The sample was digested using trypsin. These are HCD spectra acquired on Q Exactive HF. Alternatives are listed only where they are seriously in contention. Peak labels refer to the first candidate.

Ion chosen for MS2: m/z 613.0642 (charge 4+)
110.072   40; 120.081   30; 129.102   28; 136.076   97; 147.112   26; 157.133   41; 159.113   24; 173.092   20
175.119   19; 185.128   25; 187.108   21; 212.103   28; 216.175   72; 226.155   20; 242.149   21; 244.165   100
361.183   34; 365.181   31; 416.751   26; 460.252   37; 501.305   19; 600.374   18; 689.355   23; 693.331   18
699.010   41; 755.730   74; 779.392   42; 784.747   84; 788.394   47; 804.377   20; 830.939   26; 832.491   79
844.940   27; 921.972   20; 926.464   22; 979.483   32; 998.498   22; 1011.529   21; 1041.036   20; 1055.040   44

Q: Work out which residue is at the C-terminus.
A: R, arginine.

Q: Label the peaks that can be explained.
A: y1 at 175.119 | y3 at 361.183 | y4 at 460.252 | y6 at 689.355 | y16++ at 921.972 | y17++ at 979.483 | y18+++ at 699.010 | y21+++ at 779.392 | b2 at 185.128 | b3 at 242.149 | a2 at 157.133 | imm(H) at 110.072 | imm(Y) at 136.076

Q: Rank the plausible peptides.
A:
1. LAGLHDAILRMPHGYDTQVGER | 0.99

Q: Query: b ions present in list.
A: b2 and b3.

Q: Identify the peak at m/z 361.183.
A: Assignment for m/z 361.183: y3, i.e. the last 3 residues (GER), charge 1+.

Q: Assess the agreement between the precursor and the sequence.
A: The theoretical value, m/z 613.0656, yields a relative error of -2.2 ppm.